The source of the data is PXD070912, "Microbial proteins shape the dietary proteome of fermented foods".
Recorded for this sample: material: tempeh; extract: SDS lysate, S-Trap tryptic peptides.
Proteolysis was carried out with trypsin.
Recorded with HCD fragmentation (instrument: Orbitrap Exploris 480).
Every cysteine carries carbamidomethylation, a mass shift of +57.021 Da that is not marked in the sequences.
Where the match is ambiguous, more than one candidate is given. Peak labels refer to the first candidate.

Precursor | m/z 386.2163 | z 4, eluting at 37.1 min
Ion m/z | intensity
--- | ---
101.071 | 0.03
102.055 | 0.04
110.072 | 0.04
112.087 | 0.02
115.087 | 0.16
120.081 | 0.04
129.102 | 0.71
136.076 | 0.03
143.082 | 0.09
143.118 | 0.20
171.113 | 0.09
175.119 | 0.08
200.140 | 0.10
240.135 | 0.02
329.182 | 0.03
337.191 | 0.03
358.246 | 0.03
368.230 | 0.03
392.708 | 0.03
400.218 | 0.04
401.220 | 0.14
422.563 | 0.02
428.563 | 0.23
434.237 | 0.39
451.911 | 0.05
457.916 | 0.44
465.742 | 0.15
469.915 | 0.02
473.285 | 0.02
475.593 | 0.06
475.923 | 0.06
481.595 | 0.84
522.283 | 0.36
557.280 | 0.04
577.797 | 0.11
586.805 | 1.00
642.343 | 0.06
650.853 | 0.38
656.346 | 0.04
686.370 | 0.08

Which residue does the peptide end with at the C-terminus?
R, arginine.

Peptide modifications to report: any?
None.

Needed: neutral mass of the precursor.
Multiplying (m/z − 1.00728) by 4 gives a neutral mass of 1540.836 Da.

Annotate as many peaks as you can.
[(101.071, "immonium Q"), (102.055, "immonium E"), (112.087, "immonium R-NH3"), (115.087, "internal AA-CO"), (143.082, "internal AA"), (143.118, "a2"), (171.113, "b2"), (175.119, "y1"), (200.140, "internal AK"), (329.182, "internal AKE"), (337.191, "y5(2+)"), (392.708, "y6-NH3(2+)"), (400.218, "internal AAKE"), (401.220, "y6(2+)"), (434.237, "y10(3+)"), (457.916, "y11(3+)"), (465.742, "y7(2+)"), (481.595, "y12(3+)"), (522.283, "y8(2+)"), (557.280, "y4-NH3"), (577.797, "y9-H2O(2+)"), (586.805, "y9(2+)"), (642.343, "y10-NH3(2+)"), (650.853, "y10(2+)"), (656.346, "y5-NH3"), (686.370, "y11(2+)")]

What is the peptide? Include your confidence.
VAAKELEQVNRER
Match confidence: 99%